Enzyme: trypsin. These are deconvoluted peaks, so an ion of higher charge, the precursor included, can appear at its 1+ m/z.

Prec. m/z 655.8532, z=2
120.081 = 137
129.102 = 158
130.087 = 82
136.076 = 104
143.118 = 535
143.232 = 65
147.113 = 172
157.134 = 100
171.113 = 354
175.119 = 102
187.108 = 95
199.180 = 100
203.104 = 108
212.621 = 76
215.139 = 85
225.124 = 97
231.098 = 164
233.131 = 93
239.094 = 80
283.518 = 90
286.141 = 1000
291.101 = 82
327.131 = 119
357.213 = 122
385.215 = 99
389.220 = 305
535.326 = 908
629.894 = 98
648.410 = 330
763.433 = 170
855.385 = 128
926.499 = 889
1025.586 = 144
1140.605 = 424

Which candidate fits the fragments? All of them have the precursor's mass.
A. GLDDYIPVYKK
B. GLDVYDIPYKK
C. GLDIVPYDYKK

B = GLDVYDIPYKK. Matching the b and y ions to the spectrum gives 5 for A, 9 for B and 5 for C.

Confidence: confident, 99%
What each peak is: y1 at 147.11; y4 at 535.33; y5 at 648.41; y6 at 763.43; y7 at 926.50; y9 at 1140.61; b2 at 171.11; b3 at 286.14; b4 at 385.22; y1-H2O at 129.10; y1-NH3 at 130.09; a2 at 143.12; a4 at 357.21; internal-PYK at 389.22; immonium Y at 136.08